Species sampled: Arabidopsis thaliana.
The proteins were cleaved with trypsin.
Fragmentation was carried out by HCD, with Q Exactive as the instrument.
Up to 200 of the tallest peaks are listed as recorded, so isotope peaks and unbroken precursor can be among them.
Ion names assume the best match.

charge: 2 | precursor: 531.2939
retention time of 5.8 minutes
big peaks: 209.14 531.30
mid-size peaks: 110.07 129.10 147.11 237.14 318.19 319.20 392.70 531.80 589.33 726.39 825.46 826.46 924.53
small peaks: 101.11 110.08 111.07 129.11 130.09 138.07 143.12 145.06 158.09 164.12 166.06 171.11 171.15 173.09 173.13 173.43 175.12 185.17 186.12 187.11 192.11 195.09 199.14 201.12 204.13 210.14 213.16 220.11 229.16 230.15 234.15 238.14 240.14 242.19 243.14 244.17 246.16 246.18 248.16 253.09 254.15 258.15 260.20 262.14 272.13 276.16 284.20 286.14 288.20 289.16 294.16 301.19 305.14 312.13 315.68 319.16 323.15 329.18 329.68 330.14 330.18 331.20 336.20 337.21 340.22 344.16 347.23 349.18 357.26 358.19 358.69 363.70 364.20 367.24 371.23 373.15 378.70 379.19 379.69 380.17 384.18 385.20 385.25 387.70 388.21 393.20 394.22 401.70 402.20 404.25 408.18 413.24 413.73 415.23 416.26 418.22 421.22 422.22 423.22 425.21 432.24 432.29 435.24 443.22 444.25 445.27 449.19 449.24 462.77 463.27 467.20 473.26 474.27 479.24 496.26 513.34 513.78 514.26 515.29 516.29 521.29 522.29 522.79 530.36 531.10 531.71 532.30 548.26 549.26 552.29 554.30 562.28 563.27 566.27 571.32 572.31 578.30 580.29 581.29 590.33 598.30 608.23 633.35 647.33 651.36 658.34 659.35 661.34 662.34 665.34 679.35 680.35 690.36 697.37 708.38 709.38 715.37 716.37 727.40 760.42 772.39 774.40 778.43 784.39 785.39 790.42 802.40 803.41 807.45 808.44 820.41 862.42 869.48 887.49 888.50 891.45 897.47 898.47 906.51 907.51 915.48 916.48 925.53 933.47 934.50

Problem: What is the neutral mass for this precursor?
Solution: Computed: 1060.573 Da. Method: (m/z − 1.00728) × 2.

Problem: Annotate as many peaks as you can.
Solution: 101.11 -> imm. K, 110.07 -> imm. H, 111.07 -> imm. H isotope, 129.10 -> y1-18, 130.09 -> y1-17, 145.06 -> int(GS), 147.11 -> y1, 171.15 -> int(VV-28), 173.13 -> int(SI-28), 195.09 -> int(HG), 199.14 -> int(VV), 201.12 -> int(SI), 209.14 -> a2, 210.14 -> a2 isotope, 237.14 -> b2, 238.14 -> b2 isotope, 242.19 -> y2-18, 258.15 -> y5-17^2, 260.20 -> y2, 294.16 -> int(VHG), 318.19 -> b3-18, 323.15 -> int(HGQ), 329.68 -> b6^2, 330.14 -> int(GQGS), 330.18 -> b6^2 isotope, 336.20 -> b3, 337.21 -> b3 isotope, 347.23 -> y3, 349.18 -> b7-18^2, 358.19 -> b7^2, 358.69 -> b7^2 isotope, 363.70 -> y7^2, 364.20 -> y7^2 isotope, 380.17 -> int(HGQG), 392.70 -> b8-18^2, 393.20 -> b8-18^2 isotope, 401.70 -> b8^2, 402.20 -> b8^2 isotope, 404.25 -> y4, 413.24 -> y8^2, 413.73 -> y8^2 isotope, 422.22 -> int(VHGQ), 423.22 -> int(VHGQ) isotope, 445.27 -> a4, 449.24 -> b9-18^2, 462.77 -> y9^2, 463.27 -> y9^2 isotope, 473.26 -> b4, 474.27 -> b4 isotope, 515.29 -> y5-17, 516.29 -> y5-17 isotope, 522.29 -> precursor-18^2, 522.79 -> precursor-18^2 isotope, 531.30 -> precursor^2, 531.80 -> precursor^2 isotope, 532.30 -> precursor^2 2nd isotope, 571.32 -> y6-18, 572.31 -> y6-17, 589.33 -> y6, 590.33 -> y6 isotope, 658.34 -> b6, 659.35 -> b6 isotope, 708.38 -> y7-18, 709.38 -> y7-18 isotope, 715.37 -> b7, 716.37 -> b7 isotope, 726.39 -> y7, 727.40 -> y7 isotope, 774.40 -> a8, 784.39 -> b8-18, 785.39 -> b8-18 isotope, 802.40 -> b8, 803.41 -> b8 isotope, 807.45 -> y8-18, 808.44 -> y8-17, 825.46 -> y8, 826.46 -> y8 isotope, 887.49 -> a9, 897.47 -> b9-18, 906.51 -> y9-18, 915.48 -> b9, 916.48 -> b9 isotope, 924.53 -> y9, 925.53 -> y9 isotope

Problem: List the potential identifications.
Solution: {"HVVHGQGSIK": "highly likely"}

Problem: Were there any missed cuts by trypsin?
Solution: No missed cleavages.

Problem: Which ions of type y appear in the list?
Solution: y1, y2, y3, y4, y6, y7, y8 and y9.

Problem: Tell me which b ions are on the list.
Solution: b2, b3, b4, b6, b7, b8 and b9.

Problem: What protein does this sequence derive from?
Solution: ATP synthase protein YMF19 (YMF19, P93303), residues 149 to 158.